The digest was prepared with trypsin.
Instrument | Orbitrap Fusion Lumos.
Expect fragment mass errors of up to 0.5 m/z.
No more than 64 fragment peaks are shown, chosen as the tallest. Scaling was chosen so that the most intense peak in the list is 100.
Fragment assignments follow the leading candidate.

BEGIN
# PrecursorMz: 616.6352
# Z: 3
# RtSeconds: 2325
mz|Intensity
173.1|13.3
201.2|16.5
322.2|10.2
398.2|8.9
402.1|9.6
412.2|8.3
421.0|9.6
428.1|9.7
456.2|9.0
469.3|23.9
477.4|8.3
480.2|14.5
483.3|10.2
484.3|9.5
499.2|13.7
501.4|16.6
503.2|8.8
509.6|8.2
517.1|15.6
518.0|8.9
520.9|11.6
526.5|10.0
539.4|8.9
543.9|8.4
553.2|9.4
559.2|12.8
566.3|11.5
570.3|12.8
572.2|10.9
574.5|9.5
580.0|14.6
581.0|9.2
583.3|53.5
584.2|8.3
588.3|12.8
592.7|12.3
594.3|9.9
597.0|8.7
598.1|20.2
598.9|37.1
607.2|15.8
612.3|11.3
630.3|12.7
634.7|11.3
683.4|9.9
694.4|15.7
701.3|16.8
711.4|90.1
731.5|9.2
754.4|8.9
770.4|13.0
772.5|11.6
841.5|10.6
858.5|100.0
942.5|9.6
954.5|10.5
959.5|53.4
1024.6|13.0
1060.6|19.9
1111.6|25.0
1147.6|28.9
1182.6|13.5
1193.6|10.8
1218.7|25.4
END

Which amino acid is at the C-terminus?
Arginine (R).

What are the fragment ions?
- y2, 322.2
- y3, 469.3
- y4, 583.3
- y5, 711.4
- y6, 858.5
- y7, 959.5
- y8, 1060.6
- y9, 1147.6
- y9^2, 574.5
- y10, 1218.7
- b2, 201.2
- b6, 630.3
- b7, 701.3
- y4-NH3, 566.3
- y5-NH3, 694.4
- y7-NH3, 942.5
- b4-H2O, 398.2
- b7-H2O, 683.4
- b8-H2O, 770.4
- a2, 173.1
- y4 isotope, 584.2

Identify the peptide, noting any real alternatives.
AESQTLASTTFQNFFR
Confidence: confident, 99%

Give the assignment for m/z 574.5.
m/z 574.5 corresponds to y9^2, i.e. the last 9 residues (STTFQNFFR), charge 2+.

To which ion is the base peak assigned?
mz=858.5; ion=y6; description=the last 6 residues (FQNFFR), charge 1+

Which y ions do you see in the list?
y2, y3, y4, y5, y6, y7, y8, y9 and y10.

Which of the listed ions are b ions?
b2, b6 and b7.